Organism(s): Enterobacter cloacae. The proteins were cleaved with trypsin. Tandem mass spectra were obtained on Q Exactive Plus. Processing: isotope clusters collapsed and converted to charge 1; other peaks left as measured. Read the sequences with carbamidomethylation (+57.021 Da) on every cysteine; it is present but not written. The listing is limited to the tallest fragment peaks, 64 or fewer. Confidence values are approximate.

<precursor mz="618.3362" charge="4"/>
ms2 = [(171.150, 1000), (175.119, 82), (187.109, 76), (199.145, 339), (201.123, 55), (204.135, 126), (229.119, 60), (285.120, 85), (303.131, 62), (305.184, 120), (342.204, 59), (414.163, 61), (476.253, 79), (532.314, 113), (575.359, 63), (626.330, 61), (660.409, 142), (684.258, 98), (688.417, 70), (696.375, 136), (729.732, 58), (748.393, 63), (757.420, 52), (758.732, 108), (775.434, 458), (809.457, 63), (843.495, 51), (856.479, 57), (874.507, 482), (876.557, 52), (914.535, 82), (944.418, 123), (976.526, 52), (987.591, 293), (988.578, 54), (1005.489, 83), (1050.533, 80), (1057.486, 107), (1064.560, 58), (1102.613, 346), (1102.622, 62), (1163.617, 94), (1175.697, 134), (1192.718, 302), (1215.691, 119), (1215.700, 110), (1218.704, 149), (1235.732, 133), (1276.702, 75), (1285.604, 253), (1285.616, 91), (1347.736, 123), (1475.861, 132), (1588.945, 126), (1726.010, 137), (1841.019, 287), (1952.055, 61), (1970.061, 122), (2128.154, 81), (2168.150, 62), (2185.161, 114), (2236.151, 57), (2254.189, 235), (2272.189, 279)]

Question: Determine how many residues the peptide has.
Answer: Residue count: 23.

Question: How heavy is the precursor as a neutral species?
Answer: A neutral mass of 2469.316 Da follows from (m/z − 1.00728) × 4.

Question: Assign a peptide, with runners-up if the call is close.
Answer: VVSGGTEN(deam)HLFLLDLVDKNLTGK (strong)

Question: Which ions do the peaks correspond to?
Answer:
- a2, 171.15
- y2-NH3, 187.11
- b2, 199.15
- y4-NH3^2, 201.12
- y2, 204.14
- int LD, 229.12
- int SGGT, 303.13
- y3, 305.18
- int LLD, 342.20
- y5, 532.31
- y6, 660.41
- y7-H2O, 757.42
- y7, 775.43
- y8-H2O, 856.48
- y8, 874.51
- y17-H2O^2, 976.53
- y9, 987.59
- y19^2, 1064.56
- y10, 1102.61
- y11, 1215.69
- y13, 1475.86
- y14, 1588.95
- y15, 1726.01
- y16, 1841.02
- y17-H2O, 1952.06
- y17, 1970.06
- y19, 2128.15
- y20-NH3, 2168.15
- y20, 2185.16
- y21-H2O, 2254.19
- y21, 2272.19

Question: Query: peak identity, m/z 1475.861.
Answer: The peak at m/z 1475.861 is the ion y13, which here means the last 13 residues (FLLDLVDKNLTGK), charge 1+.

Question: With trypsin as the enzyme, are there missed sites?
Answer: Cleavage was missed after K18, for a total of 1.

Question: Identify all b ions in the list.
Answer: b2.